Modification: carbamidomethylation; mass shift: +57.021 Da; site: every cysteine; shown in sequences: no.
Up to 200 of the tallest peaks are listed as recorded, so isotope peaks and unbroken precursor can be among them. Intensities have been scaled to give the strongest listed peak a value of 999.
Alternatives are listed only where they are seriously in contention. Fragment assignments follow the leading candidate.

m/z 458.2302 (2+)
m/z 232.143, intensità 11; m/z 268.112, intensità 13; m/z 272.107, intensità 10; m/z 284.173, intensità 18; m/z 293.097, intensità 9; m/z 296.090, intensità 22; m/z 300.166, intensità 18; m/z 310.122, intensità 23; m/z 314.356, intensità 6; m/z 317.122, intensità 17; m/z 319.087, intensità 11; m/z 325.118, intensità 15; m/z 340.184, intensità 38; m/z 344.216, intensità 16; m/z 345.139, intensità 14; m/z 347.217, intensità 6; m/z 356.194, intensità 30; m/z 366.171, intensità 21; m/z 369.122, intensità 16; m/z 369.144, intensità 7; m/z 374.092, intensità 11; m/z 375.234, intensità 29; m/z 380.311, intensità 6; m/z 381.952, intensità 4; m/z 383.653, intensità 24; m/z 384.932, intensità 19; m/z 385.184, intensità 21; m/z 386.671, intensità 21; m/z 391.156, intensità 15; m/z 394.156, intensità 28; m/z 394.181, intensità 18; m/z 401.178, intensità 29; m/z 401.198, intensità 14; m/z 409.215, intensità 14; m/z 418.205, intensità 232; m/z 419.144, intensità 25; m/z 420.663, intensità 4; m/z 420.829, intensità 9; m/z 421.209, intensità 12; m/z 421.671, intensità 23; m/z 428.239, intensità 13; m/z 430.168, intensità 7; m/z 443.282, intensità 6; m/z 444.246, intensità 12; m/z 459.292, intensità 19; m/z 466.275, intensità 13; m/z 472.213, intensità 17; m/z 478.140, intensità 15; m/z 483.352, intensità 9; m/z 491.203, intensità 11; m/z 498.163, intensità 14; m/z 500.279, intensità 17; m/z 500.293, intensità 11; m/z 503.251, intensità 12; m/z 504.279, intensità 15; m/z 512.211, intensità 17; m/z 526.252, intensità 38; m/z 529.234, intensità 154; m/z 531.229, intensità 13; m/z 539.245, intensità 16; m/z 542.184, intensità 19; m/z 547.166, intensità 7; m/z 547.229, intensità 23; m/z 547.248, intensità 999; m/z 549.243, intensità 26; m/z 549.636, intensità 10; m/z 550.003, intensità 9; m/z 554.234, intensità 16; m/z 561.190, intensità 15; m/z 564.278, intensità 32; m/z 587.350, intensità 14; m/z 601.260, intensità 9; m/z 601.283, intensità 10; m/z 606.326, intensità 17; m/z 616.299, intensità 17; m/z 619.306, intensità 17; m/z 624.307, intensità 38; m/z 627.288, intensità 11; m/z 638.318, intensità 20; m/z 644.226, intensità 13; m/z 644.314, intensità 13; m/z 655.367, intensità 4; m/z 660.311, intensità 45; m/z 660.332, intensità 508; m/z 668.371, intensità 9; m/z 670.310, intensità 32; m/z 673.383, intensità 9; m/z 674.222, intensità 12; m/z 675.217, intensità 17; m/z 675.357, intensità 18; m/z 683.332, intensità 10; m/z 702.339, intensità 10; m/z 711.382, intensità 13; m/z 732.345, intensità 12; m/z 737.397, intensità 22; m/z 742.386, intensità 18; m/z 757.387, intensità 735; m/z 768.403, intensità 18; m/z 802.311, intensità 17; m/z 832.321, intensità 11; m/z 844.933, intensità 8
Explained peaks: 232.143 = y2 +GR, 418.205 = y4 +GE, 547.248 = y5 +E, 660.332 = y6 +I, 757.387 = y7 +P, 401.178 = y4-NH3, 529.234 = y5-H2O, 526.252 = internal-PIEGE
Peptide candidates:
- SAPIEGEGR | almost certain
Modified residues: none; Chemical formula: C37H62N12O15; Calculated monoisotopic mass: 914.4458 Da; Matched intensity: 65%; Bonds covered: 5 of 8; Order taken from the database: S1-A2, G6-E7, G8-R9

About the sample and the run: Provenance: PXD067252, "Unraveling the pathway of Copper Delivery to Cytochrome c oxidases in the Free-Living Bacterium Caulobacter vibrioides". Taxonomy: Caulobacter vibrioides NA1000. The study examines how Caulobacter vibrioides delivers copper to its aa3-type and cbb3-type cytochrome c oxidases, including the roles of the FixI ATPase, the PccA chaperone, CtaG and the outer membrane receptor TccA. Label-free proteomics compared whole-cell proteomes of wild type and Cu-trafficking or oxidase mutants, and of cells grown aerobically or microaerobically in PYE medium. The sample: strain: NA1000; material: whole cells. Cleaved with trypsin. Tandem mass spectra were obtained on timsTOF Pro.